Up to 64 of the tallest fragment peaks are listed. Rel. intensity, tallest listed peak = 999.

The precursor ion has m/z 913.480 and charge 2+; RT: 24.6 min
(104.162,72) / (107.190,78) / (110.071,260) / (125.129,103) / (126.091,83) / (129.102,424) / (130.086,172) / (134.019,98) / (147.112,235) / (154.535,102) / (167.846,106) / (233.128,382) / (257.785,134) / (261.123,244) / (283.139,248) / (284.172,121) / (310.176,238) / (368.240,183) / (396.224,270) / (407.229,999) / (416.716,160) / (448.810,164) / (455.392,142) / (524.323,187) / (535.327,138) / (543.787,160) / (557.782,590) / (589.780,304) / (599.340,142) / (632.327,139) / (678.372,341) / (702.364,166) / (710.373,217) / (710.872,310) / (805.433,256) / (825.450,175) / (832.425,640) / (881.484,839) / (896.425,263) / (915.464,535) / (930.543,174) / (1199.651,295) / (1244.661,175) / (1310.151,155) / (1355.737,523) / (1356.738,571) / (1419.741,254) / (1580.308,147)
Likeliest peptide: (ac)-RGMVLC(cam)HPGQIKPYK
Conf.: 0.35
Peak annotations: 147.112 = y(1) +K | 310.176 = y(2) +Y | 407.229 = y(3) +P | 535.327 = y(4) +K | 930.543 = y(8) | 599.340 = b(5) | 896.425 = b(7) +C(cam)H | 589.780 = b(10)++ +PGQ | 1419.741 = b(12) +IK | 710.373 = b(12)++ | 129.102 = y(1)-H2O | 130.086 = y(1)-NH3 | 283.139 = internal PGQ | 396.224 = internal PGQI | 524.323 = internal PGQIK | 110.071 = H immonium | 710.872 = b(12)++ isotope

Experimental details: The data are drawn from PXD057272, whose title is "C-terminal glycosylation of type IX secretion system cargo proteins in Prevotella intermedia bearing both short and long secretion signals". Sample species: Prevotella intermedia ATCC 25611 = DSM 20706. Experimental condition: strain: ATCC 25611; medium: brain-heart infusion and tryptic soy broth with hemin, vitamin K and cysteine; time: 24 h growth. Proteolysis: trypsin. The measurements were made on Orbitrap Fusion Lumos.